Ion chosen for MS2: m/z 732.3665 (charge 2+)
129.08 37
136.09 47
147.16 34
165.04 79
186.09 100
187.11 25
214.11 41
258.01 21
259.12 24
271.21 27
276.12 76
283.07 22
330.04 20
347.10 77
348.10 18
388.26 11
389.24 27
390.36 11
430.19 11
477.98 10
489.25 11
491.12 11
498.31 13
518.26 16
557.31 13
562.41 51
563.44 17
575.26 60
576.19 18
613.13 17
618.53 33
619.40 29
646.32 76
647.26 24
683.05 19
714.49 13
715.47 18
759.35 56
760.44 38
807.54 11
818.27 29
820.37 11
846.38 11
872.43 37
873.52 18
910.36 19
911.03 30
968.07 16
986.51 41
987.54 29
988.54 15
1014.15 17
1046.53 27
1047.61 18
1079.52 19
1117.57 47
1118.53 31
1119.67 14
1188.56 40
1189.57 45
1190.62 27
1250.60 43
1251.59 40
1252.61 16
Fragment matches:
129.08 → y1-H2O+
147.16 → y1+
258.01 → b2-H2O+
259.12 → y2-NH3+ or b2-NH3+
276.12 → y2+
330.04 → b3-NH3+
347.10 → b3+
389.24 → y3+
518.26 → y4+
557.31 → y5-H2O+
575.26 → y5+
576.19 → y5+ 13C
646.32 → y6+
647.26 → y6+ 13C
759.35 → y7+
818.27 → b7+
872.43 → y8+
873.52 → y8+ 13C
986.51 → y9+
987.54 → y9+ 13C
1117.57 → y10+
1118.53 → y10+ 13C
1188.56 → y11+
Shortlist:
1. M[+15.9949]QAMNILAGELEK (99%)
Modified residues: oxidation on M1 | Formula: C61H106N16O21S2 | Monoisotopic mass: 1462.7160 Da | Matched intensity: 45% | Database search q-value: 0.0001 | Residues whose order the peaks leave open: M1-Q2

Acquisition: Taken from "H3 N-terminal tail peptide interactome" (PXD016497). The sample was obtained from Xenopus laevis. Conditions of this sample: material: egg extract; extract: biotinylated H3.3 N-terminal tail peptide pull-down, streptavidin beads. Proteins were digested with trypsin. The mass spectrometer used was Orbitrap Fusion, with HCD as the fragmentation method. Fragments were measured at unit resolution, so match them within 0.5 m/z.